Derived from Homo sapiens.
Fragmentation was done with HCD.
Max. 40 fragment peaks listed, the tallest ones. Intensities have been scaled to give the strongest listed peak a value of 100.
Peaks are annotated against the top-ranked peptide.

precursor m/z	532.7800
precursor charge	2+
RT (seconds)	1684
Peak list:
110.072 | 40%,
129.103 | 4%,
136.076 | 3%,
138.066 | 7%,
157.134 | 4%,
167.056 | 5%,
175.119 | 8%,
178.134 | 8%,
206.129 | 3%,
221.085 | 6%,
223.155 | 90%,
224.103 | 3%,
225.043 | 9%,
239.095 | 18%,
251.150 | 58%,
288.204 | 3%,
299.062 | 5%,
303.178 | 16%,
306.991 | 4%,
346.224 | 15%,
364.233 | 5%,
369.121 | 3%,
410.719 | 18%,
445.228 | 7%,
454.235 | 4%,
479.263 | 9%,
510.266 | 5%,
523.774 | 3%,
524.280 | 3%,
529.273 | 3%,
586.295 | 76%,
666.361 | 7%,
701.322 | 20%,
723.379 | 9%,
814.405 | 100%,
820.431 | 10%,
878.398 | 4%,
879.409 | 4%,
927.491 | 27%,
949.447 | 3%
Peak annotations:
| m/z | ion |
|---|---|
| 175.119 | y1 +R |
| 303.178 | y2 +Q |
| 529.273 | y4 +PE |
| 586.295 | y5 +G |
| 701.322 | y6 +D |
| 814.405 | y7 +L |
| 927.491 | y8 +I |
| 251.150 | b2 +HI |
| 364.233 | b3 +L |
| 479.263 | b4 +D |
| 346.224 | b3-H2O |
| 223.155 | a2 |
| 523.774 | parent-H2O++ |
| 110.072 | immonium H |
| 524.280 | parent-H2O++ isotope |
Suggested sequence: HILDGPEQR
Match probability: 0.99
Modifications: none
Monoisotopic mass: 1063.5411 Da
Order not fixed by the main ion series: P6-E7